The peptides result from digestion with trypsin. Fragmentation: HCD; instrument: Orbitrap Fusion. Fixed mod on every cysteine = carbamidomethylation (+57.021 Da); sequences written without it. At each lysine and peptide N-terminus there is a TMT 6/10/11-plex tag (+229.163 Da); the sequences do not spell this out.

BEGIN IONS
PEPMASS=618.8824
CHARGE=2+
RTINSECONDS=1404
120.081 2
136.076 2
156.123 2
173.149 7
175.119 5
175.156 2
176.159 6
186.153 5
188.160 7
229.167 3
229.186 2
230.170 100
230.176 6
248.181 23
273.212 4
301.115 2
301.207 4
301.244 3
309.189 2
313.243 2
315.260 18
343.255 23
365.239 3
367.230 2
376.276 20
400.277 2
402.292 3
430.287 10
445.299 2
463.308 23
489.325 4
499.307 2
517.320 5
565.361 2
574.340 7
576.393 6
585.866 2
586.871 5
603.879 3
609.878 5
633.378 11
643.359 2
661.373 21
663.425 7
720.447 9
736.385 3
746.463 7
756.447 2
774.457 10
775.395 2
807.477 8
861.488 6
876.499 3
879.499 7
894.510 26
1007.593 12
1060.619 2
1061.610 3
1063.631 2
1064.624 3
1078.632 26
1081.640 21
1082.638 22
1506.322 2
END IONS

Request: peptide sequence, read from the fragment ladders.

The precursor at m/z 618.8824, charge 2+, has a neutral mass of 1235.750 Da.

y ladder (C-terminus first), start = water + proton (19.018):
y1 376.276: +357.258 = K(+229.16)
y2 463.308: +87.032 = S
y3 576.393: +113.085 = L/I
y4 663.425: +87.032 = S
y5 720.447: +57.022 = G
y6 807.477: +87.030 = S
y7 894.510: +87.033 = S
The last y ion falls 342.25 short of MH+, which corresponds to L/I with the terminal +229.16

b series, N-terminal end first, starting from the mass of a proton (1.007):
b1 343.255: +342.248 = L/I with the terminal +229.16
b2 430.287: +87.032 = S
b3 517.320: +87.033 = S
b4 574.340: +57.020 = G
b5 661.373: +87.033 = S
b6 774.457: +113.084 = L/I
b7 861.488: +87.031 = S
Last b ion to MH+ minus water: 357.26 = K(+229.16)

Assigned peptide LSSGSISK, theoretical mass 1235.749 Da. Caveat: nothing in these steps tells L from I.

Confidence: very strong
Fragment annotation: 376.28: y1 +K; 463.31: y2 +S; 576.39: y3 +I; 663.43: y4 +S; 720.45: y5 +G; 807.48: y6 +S; 894.51: y7 +S; 343.26: b1 +L; 430.29: b2 +S; 517.32: b3 +S; 574.34: b4 +G; 661.37: b5 +S; 774.46: b6 +I; 861.49: b7 +S; 445.30: y2-18; 876.50: y7-18; 499.31: b3-18; 643.36: b5-18; 756.45: b6-18; 315.26: a1; 402.29: a2; 489.33: a3; 633.38: a5; 746.46: a6; 609.88: p-18^2; 230.17: tag ion